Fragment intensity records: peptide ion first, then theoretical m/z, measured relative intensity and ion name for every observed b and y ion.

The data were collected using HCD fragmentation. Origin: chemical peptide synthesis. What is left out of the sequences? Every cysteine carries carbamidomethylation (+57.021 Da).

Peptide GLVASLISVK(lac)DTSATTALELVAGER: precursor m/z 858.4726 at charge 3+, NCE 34
171.11	50	b2
175.12	90	y1
270.18	51	b3
304.16	15	y2
341.22	33	b4
361.18	73	y3
428.25	20	b5
432.22	80	y4
531.29	77	y5
541.33	23	b6
644.37	86	y6
654.42	31	b7
773.42	100	y7
886.50	90	y8
957.54	64	y9
1058.58	53	y10
1159.63	54	y11
1230.67	33	y12
1256.71	12	b12
1317.70	18	y13
1533.78	22	y15

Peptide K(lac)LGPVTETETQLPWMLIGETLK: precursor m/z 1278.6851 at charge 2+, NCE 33
147.11	44	y1
260.20	29	y2
314.21	30	b2
371.23	45	b3
547.31	51	y5
660.39	32	y6
1187.65	100	y10
1529.84	25	y13

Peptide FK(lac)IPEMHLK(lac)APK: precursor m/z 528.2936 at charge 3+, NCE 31
147.11	58	y1
244.17	52	y2
315.20	13	y3
348.19	88	b2
383.23	7	y6^2+
448.75	16	y7^2+
461.28	12	b3
478.24	3	b7^2+
515.32	6	y4
561.80	100	y9^2+
618.34	20	y10^2+
628.40	8	y5
634.84	15	b9^2+
670.36	2	b10^2+
687.37	1	b5
718.40	2	y11^2+
765.46	15	y6
896.50	10	y7
1025.54	10	y8
1122.60	21	y9

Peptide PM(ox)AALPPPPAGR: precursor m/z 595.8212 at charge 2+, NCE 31
175.12	23	y1
245.10	32	b2
316.13	31	b3
346.20	6	y7^2+
387.17	45	b4
400.23	1	y4
497.28	3	y5
500.25	16	b5
594.34	13	y6
597.31	59	b6
691.39	100	y7
694.36	1	b7
804.47	10	y8
875.51	6	y9
946.55	9	y10

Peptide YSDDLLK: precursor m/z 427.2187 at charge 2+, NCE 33
147.11	41	y1
251.10	11	b2
260.20	55	y2
366.13	6	b3
373.28	21	y3
481.16	5	b4
488.31	23	y4
603.33	29	y5
690.37	100	y6
707.32	5	b6

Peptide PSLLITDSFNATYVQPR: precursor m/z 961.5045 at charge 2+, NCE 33
175.12	45	y1
185.09	37	b2
272.17	22	y2
298.18	96	b3
400.23	9	y3
411.26	61	b4
524.34	14	b5
763.41	17	y6
834.45	12	y7
948.49	34	y8
1095.56	19	y9
1182.59	58	y10
1297.62	30	y11
1398.66	100	y12
1511.75	37	y13
1624.83	17	y14

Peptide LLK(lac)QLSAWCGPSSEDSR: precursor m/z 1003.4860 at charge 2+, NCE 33
175.12	28	y1
227.18	11	b2
262.15	100	y2
377.18	9	y3
427.29	76	b3
555.35	21	b4
593.25	10	y5
777.34	40	y7
834.36	94	y8

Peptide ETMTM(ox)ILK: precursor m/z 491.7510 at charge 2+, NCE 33
147.11	100	y1
231.10	22	b2
260.20	36	y2
373.28	29	y3
376.71	6	y6^2+
520.32	34	y4
621.36	91	y5
752.40	36	y6
853.45	7	y7

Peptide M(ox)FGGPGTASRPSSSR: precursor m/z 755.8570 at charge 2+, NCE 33
175.12	52	y1
295.11	25	b2
352.13	25	b3
409.15	16	b4
424.22	35	y8^2+
533.27	100	y5
551.78	38	y11^2+
580.29	20	y12^2+
608.81	48	y13^2+
682.34	41	y14^2+
689.37	11	y6
978.45	11	b10

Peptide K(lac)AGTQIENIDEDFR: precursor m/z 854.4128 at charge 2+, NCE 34
175.12	85	y1
272.16	32	b2
322.19	100	y2
329.18	30	b3
430.23	13	b4
437.21	10	y3
558.29	9	b5
566.26	27	y4
636.31	8	b11^2+
681.28	30	y5
794.37	14	y6
908.41	33	y7
1037.45	72	y8
1150.54	61	y9
1278.60	32	y10
1379.64	22	y11
1436.67	56	y12
1507.70	18	y13

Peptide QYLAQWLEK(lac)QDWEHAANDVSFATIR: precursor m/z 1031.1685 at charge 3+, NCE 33
175.12	37	y1
288.20	18	y2
292.13	56	b2
389.25	12	y3
405.21	49	b3
460.29	18	y4
476.25	12	b4
604.31	5	b5
607.36	13	y5
651.33	15	y12^2+
694.39	36	y6
715.85	2	y13^2+
790.39	2	b6
793.46	72	y7
808.89	6	y14^2+
866.41	6	y15^2+
908.48	22	y8
930.44	6	y16^2+
964.45	2	b14^2+
1022.53	42	y9
1030.50	19	y17^2+
1093.56	83	y10
1095.02	21	y18^2+
1151.56	21	y19^2+
1164.60	100	y11
1244.60	19	y20^2+
1301.66	78	y12
1308.63	2	y21^2+
1344.15	5	y22^2+
1430.70	31	y13
1616.78	20	y14
1731.81	17	y15
1859.87	8	y16

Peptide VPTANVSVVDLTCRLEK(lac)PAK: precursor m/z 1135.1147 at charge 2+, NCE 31
147.11	16	y1
197.13	7	b2
218.15	9	y2
298.18	9	b3
315.20	100	y3
369.21	15	b4
483.26	49	b5
515.32	35	y4
582.32	34	b6
644.36	7	y5
669.36	8	b7
756.90	1	b14^2+
757.45	3	y6
768.43	15	b8
867.49	9	b9
877.96	4	b16^2+
913.55	3	y7
978.02	3	b17^2+
982.52	20	b10
1026.54	2	b18^2+
1037.05	1	y18^2+
1062.06	1	b19^2+
1095.60	1	b11
1196.65	2	b12
1356.68	1	b13
1512.78	1	b14
1625.87	1	b15